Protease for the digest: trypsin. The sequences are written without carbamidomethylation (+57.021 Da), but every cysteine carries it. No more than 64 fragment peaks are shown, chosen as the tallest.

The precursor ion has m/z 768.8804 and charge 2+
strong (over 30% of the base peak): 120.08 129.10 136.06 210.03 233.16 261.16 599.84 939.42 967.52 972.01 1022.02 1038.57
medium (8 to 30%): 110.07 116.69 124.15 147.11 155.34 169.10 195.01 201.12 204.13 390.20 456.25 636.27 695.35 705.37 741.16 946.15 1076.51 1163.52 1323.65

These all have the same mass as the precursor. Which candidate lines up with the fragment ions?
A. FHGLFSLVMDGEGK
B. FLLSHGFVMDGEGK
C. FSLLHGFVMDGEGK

Candidate B. The matched b and y ions number 5 for A, 8 for B and 6 for C.

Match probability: 0.99
Ion assignments: 110.07 -> Imm-H, 120.08 -> Imm-F, 129.10 -> y1-18, 147.11 -> y1, 201.12 -> int(LS), 204.13 -> y2, 233.16 -> a2, 261.16 -> b2, 390.20 -> y4, 636.27 -> y6, 695.35 -> y13^2, 939.42 -> y9, 1163.52 -> y11